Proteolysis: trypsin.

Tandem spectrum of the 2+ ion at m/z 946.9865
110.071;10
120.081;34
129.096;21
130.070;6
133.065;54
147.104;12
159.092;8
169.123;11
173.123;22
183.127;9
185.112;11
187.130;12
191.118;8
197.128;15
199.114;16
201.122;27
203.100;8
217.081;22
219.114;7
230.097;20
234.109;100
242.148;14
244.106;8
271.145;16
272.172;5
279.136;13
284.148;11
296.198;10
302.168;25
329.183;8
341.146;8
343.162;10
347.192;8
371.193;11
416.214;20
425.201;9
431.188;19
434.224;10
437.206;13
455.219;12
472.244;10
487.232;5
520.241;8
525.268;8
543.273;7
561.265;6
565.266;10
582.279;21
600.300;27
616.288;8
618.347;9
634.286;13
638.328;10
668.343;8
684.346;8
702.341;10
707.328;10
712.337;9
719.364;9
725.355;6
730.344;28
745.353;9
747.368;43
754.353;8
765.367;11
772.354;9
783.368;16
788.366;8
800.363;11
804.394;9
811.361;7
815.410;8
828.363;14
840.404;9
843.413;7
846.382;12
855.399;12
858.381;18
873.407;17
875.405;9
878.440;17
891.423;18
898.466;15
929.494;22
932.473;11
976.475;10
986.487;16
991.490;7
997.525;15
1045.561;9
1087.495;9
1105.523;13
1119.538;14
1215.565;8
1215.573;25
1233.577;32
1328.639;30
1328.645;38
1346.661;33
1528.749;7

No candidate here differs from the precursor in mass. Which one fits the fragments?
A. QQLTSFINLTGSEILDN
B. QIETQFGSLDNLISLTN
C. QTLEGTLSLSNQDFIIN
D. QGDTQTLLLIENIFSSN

QIETQFGSLDNLISLTN, listed as B.

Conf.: 99%
Interpreted peaks: {"120.081": "imm. F", "217.081": "y2-NH3", "234.109": "y2", "242.148": "b2", "329.183": "y3-H2O", "343.162": "internal LDN", "347.192": "y3", "371.193": "b3", "416.214": "y4-H2O", "434.224": "y4", "455.219": "b4-NH3", "472.244": "b4", "600.300": "b5", "730.344": "b6-NH3", "747.368": "b6", "804.394": "b7", "873.407": "b8-H2O", "891.423": "b8", "986.487": "b9-H2O", "1119.538": "b10", "1215.565": "b11-H2O", "1233.577": "b11", "1328.645": "b12-H2O", "1346.661": "b12"}